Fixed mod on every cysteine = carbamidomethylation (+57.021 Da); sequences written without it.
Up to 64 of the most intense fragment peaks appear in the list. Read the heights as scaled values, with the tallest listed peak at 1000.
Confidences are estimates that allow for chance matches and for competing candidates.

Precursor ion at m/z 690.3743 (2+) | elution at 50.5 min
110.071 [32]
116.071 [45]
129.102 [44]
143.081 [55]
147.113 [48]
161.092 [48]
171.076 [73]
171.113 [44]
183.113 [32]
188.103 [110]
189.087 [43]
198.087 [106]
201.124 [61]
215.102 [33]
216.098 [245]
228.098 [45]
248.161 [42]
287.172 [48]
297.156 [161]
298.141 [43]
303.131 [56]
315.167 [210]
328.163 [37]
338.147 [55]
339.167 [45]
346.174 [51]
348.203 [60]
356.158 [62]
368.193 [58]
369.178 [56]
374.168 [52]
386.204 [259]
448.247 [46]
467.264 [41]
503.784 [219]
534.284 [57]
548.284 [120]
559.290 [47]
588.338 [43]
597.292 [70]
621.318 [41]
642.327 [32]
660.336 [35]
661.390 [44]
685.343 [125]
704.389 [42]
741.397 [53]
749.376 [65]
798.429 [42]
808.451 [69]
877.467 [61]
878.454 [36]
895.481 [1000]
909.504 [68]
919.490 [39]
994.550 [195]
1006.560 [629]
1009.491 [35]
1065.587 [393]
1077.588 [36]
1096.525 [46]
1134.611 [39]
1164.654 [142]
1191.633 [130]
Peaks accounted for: 147.113 [y1 +K] | 548.284 [y4 +WSQ] | 685.343 [y5 +H] | 798.429 [y6 +L] | 895.481 [y7 +P] | 448.247 [y7²⁺] | 994.550 [y8 +V] | 1065.587 [y9 +A] | 1164.654 [y10 +V] | 216.098 [b2 +NT] | 315.167 [b3 +V] | 386.204 [b4 +A] | 129.102 [y1-H2O] | 877.467 [y7-H2O] | 878.454 [y7-NH3] | 198.087 [b2-H2O] | 297.156 [b3-H2O] | 298.141 [b3-NH3] | 368.193 [b4-H2O] | 369.178 [b4-NH3] | 467.264 [b5-H2O] | 188.103 [a2] | 287.172 [a3] | 171.113 [int. VA] | 183.113 [int. TV-H2O] | 201.124 [int. TV] | 348.203 [int. PLH] | 534.284 [int. PLHW] | 621.318 [int. PLHWS] | 749.376 [int. PLHWSQ] | 110.071 [imm(H)]
Leading candidate: NTVAVPLHWSQK
How sure: near certain, 99%
Close rivals: n/a
Calculated mass: 1378.7357 Da; Precursor mass error: -1.2 ppm; Share of listed intensity explained: 62%; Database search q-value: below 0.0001; From protein: PSP protein (TGME49_314740, S8G2M6); Protein positions: 298-309; Protein's organism: Toxoplasma gondii; Precursor neutral mass: 1378.734 Da; Order not shown by the fragments: N1-T2, W9-Q11

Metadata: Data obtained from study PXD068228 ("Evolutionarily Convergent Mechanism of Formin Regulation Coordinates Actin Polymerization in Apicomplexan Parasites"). Species sampled: Toxoplasma gondii ME49. Conditions of this sample: strain: ME49; extract: in-gel tryptic digest. Peptides were generated by digestion with trypsin. The measurements were made on Orbitrap Eclipse.